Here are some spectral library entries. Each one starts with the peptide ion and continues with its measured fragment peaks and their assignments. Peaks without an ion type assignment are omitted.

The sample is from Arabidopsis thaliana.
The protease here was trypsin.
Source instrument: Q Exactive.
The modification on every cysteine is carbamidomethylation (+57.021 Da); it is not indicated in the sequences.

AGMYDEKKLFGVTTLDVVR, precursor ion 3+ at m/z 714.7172
488.2800 : 19 y4
601.3760 : 26 y5
628.3469 : 12 y16³⁺
672.0355 : 7 y17³⁺
674.4049 : 9 y12²⁺
691.0381 : 13 y18³⁺
702.4201 : 44 y6
708.7111 : 5 precursor-H2O³⁺
720.8658 : 3 b13²⁺
738.4562 : 12 y13²⁺
803.4690 : 100 y7
860.4843 : 23 y15²⁺
902.5367 : 13 y8
942.0237 : 32 y16²⁺
959.5577 : 72 y9
1007.5385 : 9 y17²⁺
1036.5310 : 13 b9
1106.6288 : 61 y10
1183.6025 : 6 b10
1219.7125 : 41 y11
1347.8071 : 19 y12
P(correct): 0.99